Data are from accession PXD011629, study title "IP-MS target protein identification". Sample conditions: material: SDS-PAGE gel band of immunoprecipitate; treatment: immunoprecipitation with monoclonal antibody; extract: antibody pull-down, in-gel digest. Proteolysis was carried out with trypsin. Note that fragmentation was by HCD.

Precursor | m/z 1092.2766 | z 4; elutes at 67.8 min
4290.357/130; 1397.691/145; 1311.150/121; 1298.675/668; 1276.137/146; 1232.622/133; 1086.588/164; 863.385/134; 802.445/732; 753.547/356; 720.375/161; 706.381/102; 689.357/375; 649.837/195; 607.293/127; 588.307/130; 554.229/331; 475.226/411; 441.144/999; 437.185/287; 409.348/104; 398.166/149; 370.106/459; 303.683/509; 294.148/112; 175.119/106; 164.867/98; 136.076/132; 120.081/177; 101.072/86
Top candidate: LC[Carbamidomethyl]YVALDFEQEM[Oxidation]ATVASSSSLEKSYELPDGQVITIGNER (prob. 90%)
Chemical formula: C188H297N47O68S2; Theoretical neutral mass: 4365.0668 Da; Precursor error: +2.4 ppm; Source protein: POTE ankyrin domain family member F (POTEF, A5A3E0); Residues: 916-954; Measured neutral mass: 4365.077 Da
Labelled peaks: Q immonium 101.072, F immonium 120.081, Y immonium 136.076, y1 175.119, int(PDGQ) 398.166, b3 437.185, y4 475.226, y5 588.307, b5 607.293, y12(2+) 649.837, y6 689.357, y13(2+) 706.381, b6 720.375, y7 802.445, y10 1086.588, y12 1298.675